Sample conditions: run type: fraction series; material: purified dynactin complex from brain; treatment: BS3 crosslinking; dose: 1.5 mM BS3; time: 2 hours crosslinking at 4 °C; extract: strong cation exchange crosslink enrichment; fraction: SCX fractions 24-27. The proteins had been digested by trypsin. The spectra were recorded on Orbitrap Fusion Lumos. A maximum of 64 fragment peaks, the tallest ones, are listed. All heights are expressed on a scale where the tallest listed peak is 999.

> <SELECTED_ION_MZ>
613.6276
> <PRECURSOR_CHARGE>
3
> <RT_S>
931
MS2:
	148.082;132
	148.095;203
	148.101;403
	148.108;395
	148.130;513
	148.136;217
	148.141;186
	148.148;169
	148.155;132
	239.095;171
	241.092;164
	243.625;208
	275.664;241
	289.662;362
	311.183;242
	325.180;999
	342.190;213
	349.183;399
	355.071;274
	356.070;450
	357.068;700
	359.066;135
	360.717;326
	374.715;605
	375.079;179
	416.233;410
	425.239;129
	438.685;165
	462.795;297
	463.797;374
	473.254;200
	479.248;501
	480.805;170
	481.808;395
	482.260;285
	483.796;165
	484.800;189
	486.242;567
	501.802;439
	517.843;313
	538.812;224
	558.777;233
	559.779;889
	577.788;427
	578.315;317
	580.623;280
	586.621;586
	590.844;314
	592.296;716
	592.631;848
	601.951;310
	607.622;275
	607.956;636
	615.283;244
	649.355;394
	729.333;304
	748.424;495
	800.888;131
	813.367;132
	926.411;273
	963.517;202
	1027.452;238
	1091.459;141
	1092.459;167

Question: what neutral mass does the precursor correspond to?
Using (m/z − 1.00728) × 3, the mass is 1837.861 Da.

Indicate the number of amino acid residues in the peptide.
The peptide is 16 residues long.

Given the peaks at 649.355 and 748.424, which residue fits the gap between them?
Gap of 99.069 observed, consistent with residue mass 99.068 for valine (V).

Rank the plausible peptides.
ANRHVAVTNM(+15.99)NEHSSR
Conf.: 99%

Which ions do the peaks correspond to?
y4(2+) at 243.625, b5(2+) at 289.662, b6(2+) at 325.180, b3 at 342.190, y3 at 349.183, b7(2+) at 374.715, b8-H2O(2+) at 416.233, b8(2+) at 425.239, y7(2+) at 438.685, b9-H2O(2+) at 473.254, b4 at 479.248, b9(2+) at 482.260, y4 at 486.242, b5 at 578.315, precursor-CH4SO(3+) at 592.296, precursor-CH4SO(3+) M+1 at 592.631, precursor-H2O(3+) at 607.622, precursor-NH3(3+) at 607.956, y5 at 615.283, b6 at 649.355, y6 at 729.333, b7 at 748.424, y8-CH4SO at 926.411, b9 at 963.517, y9-CH4SO at 1027.452, y9 at 1091.459, y9 M+1 at 1092.459

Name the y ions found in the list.
y3, y4, y5, y6, y7 and y9.

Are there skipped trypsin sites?
1 found, after R3.